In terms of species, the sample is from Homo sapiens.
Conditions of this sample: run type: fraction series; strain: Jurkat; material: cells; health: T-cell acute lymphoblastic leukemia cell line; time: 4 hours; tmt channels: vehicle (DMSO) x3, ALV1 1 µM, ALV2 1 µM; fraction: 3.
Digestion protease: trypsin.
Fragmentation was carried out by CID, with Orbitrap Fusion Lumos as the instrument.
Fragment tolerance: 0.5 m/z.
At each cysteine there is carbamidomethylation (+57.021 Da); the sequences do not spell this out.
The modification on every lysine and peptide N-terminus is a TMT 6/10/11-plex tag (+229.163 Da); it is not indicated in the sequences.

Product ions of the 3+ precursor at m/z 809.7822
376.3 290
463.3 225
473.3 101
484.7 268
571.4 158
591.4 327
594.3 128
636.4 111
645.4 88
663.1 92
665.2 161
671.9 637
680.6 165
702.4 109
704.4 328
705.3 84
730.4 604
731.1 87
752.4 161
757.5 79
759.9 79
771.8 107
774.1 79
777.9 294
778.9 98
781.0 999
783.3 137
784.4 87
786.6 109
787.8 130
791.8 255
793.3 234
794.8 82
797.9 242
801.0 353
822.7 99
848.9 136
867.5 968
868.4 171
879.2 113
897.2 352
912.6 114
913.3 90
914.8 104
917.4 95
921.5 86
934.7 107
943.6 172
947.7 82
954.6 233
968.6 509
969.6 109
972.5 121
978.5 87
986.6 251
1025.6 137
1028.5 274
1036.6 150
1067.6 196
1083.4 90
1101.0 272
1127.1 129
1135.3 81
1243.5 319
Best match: TPLSGTTVSESAVTPAQSPVLR (90%)
Modified residues: only the fixed ones; Explained intensity: 41%; From protein: Polypyrimidine tract-binding protein 2 (PTBP2, Q9UKA9); Residues: 161-182; Measured neutral mass: 2426.325 Da; Residues whose order the peaks leave open: T1-T6, T7-V8, S9-S11, P15-Q17, P19-L21
Identified fragments:
- 781.0: b(14)(2+)
- 867.5: y(8)
- 671.9: b(12)-H2O(2+)
- 730.4: b(13)(2+)
- 968.6: y(9)
- 986.6: b(8)
- 1067.6: y(10)
- 868.4: y(8) isotope
- 752.4: y(7)-H2O
- 571.4: y(5)
- 1127.1: b(21)(2+)
- 972.5: b(18)(2+)
- 636.4: b(11)-H2O(2+)
- 786.6: b(6)
- 969.6: y(9) isotope
- 645.4: b(11)(2+)